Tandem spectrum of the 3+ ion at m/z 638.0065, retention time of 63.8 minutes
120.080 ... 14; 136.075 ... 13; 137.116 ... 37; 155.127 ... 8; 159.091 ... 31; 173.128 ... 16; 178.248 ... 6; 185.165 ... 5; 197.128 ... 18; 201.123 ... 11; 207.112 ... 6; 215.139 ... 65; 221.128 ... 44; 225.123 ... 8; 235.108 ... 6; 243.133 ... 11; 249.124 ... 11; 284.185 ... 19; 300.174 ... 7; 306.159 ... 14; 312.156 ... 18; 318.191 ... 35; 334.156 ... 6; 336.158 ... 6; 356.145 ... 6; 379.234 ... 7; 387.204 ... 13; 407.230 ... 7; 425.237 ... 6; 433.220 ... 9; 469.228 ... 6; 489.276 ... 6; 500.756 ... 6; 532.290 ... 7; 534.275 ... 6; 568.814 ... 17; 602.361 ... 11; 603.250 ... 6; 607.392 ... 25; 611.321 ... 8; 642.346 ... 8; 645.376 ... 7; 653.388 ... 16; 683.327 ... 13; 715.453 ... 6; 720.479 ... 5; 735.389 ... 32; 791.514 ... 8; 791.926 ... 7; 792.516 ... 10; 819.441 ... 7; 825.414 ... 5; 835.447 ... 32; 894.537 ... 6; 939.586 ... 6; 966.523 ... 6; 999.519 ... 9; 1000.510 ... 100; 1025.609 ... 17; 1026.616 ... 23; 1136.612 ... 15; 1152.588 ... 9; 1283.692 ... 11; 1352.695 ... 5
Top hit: EISLWFK(+8)PEELVDYK(+8) [99%]
Modified residues: a heavy SILAC label on K7 and a heavy SILAC label on K15; Monoisotopic mass: 1911.0001 Da; Mass error: -1.3 ppm; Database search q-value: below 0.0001; Species: Homo sapiens; Precursor neutral mass: 1910.998 Da
Interpreted peaks:
y1 155.127
y2 318.191
y3 433.220
y4 532.290
y5 645.376
y8 1000.510
y8^2 500.756
y9 1136.612
y9^2 568.814
y10 1283.692
y10^2 642.346
y11^2 735.389
y12^2 791.926
y13^2 835.447
b2 243.133
y1-18 137.116
b2-18 225.123
b3-18 312.156
b4-18 425.237
b5-18 611.321
a2 215.139
internal IS-28 173.128
internal IS 201.123
internal FK(+8) 284.185
internal LW 300.174
internal WF-28 306.159
internal WF 334.156
internal PEE 356.145
internal SLW 387.204
internal PEEL 469.228
internal SLWF 534.275
internal PEELVD 683.327
F immonium 120.080
Y immonium 136.075
W immonium 159.091

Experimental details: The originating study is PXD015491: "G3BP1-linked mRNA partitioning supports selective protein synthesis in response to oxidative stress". The sample was sourced from Homo sapiens. Experimental condition: strain: PC-3; material: cells; extract: streptavidin pull-down of APEX-biotinylated proteins; silac mix: light empty-vector APEX control and heavy APEX-G3BP1. The proteins underwent trypsin digestion. Measured on Orbitrap Fusion Lumos (HCD).